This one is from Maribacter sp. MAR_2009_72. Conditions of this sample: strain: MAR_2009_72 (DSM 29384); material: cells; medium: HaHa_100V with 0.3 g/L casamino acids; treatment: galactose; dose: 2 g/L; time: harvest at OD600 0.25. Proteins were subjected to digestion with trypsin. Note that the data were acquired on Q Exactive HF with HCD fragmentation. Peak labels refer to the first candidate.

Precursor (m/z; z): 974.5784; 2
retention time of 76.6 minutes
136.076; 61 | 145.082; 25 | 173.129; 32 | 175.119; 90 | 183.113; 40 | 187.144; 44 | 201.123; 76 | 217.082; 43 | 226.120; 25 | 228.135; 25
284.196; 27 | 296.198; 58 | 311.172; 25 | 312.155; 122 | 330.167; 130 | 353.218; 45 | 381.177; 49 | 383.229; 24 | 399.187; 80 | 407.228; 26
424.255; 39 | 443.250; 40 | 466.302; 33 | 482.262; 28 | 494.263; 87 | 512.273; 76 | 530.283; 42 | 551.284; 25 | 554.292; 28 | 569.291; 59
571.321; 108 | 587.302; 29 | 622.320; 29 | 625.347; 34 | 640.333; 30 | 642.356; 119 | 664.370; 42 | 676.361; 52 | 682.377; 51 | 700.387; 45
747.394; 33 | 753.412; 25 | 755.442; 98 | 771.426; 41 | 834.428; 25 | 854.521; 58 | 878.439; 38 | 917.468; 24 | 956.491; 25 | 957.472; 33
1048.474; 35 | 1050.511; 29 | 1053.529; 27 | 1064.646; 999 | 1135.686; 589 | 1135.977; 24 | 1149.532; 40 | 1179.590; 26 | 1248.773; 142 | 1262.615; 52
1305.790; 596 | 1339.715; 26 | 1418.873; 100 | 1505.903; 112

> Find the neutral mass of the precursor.
1947.142 Da, from (m/z − 1.00728) × 2.

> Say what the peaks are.
175.119 y1 +R; 571.321 y5; 642.356 y6 +A; 755.442 y7 +I; 1064.646 y10 +PLV; 1135.686 y11 +A; 1248.773 y12 +I; 1305.790 y13 +G; 1418.873 y14 +I; 1505.903 y15 +S; 201.123 b2 +LS; 330.167 b3 +E; 443.250 b4 +L; 530.283 b5 +S; 700.387 b7 +IG; 554.292 y5-NH3; 183.113 b2-H2O; 312.155 b3-H2O; 512.273 b5-H2O; 682.377 b7-H2O; 173.129 a2; 217.082 internal SE; 284.196 internal IGI; 353.218 internal IAPA

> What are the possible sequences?
LSELSIGIAPLVIAPAVER
Confidence: high, 99%
Next best: none found